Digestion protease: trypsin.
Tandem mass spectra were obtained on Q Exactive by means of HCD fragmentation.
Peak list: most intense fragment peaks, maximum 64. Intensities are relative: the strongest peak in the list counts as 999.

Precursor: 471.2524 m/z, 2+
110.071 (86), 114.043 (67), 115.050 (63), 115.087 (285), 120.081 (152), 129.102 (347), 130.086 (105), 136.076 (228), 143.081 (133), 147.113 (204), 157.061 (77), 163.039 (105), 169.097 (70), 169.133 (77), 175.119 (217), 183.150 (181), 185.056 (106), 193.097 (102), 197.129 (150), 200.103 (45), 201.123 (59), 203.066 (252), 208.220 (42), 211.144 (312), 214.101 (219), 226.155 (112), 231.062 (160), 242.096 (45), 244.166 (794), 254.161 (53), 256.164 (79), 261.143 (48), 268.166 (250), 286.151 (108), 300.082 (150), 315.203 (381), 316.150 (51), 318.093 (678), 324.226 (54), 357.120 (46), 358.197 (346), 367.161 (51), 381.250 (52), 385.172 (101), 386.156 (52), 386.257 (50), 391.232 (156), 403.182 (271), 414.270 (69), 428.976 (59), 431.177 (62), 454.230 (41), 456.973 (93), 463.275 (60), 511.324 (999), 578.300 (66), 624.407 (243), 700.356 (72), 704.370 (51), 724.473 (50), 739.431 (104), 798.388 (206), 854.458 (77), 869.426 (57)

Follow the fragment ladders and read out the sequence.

Precursor m/z = 471.2524, charge = 2+, neutral mass = 940.490 Da.

In the y series, reading runs from the C-terminus and begins at water plus a proton (19.018):
y1 147.113: +128.095 = K
y2 244.166: +97.053 = P
y3 315.203: +71.037 = A
y4 414.270: +99.067 = V
y5 511.324: +97.054 = P
y6 624.407: +113.083 = L/I
y7 739.431: +115.024 = D
y8 854.458: +115.027 = maybe D
The whole peptide (MH+) lies 87.04 above the last y ion, matching S

b-ion ladder, read starting at the N-terminus, from a single proton (1.007):
b2 203.066: +202.059 = a gap that may be A + M, or C + V, or D + S (this step gives no order)
b3 318.093: +115.027 = D
b4 431.177: +113.084 = L/I

These steps get as far as S[115.027]DLPVAPK, leaving the gaps open. Any L could be I.

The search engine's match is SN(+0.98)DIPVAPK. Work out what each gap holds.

N(+0.98) accounts for the 115.027 gap (calc. 115.027).
Total: 940.487 Da calculated, 940.490 Da from the precursor.

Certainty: 0.99
Fragment assignments: 129.102 (y(1)-H2O), 130.086 (y(1)-NH3), 147.113 (y(1)), 169.097 (int AP), 169.133 (int PV-CO), 183.150 (int IP-CO), 185.056 (b(2)-H2O), 197.129 (int PV), 203.066 (b(2)), 211.144 (int IP), 226.155 (y(2)-H2O), 231.062 (int N(+0.98)D), 244.166 (y(2)), 256.164 (y(5)^2), 268.166 (int PVA), 300.082 (b(3)-H2O), 315.203 (y(3)), 318.093 (b(3)), 381.250 (int IPVA), 403.182 (a(4)), 414.270 (y(4)), 431.177 (b(4)), 511.324 (y(5)), 624.407 (y(6)), 739.431 (y(7)), 854.458 (y(8))